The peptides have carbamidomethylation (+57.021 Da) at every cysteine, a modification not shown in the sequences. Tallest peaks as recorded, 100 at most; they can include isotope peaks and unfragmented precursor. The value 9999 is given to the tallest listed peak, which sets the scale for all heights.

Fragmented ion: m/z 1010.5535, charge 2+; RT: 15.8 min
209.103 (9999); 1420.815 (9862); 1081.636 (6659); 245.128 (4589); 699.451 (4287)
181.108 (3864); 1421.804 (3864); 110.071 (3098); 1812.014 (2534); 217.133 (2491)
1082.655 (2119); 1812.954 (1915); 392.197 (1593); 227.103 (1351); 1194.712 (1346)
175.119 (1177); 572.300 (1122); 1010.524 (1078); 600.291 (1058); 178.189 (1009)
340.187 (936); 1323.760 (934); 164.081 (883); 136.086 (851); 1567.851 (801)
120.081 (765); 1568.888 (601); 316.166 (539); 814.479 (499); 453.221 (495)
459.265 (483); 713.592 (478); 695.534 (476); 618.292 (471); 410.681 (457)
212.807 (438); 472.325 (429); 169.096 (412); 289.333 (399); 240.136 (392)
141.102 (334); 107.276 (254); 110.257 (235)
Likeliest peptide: HAPFFPELPVADQVALLR - 0.99
Modified residues: none; Monoisotopic mass: 2019.0942 Da; Precursor mass error: -0.9 ppm; Explained intensity: 78%; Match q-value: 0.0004; Neutral mass: 2019.092 Da; Stretches of unproven order: H1-A2, P3-F4, P9-A11, Q13-V14, A15-L17
Marked peaks:
110.071,imm H
120.081,imm F
141.102,int(AP-CO)
169.096,int(AP)
175.119,y1+
181.108,a2+
209.103,b2+
217.133,int(PF-CO)
227.103,int(PE)
245.128,int(PF)
316.166,int(APF)
340.187,int(PEL)
392.197,int(PFF)
453.221,b4+
472.325,y4+
572.300,a5+
600.291,b5+
618.292,int(PFFPE)
699.451,y6+
814.479,y7+
1081.636,y10+
1194.712,y11+
1323.760,y12+
1420.815,y13+
1812.014,y16+

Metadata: Digestion was done with trypsin. Instrument | Orbitrap Fusion Lumos.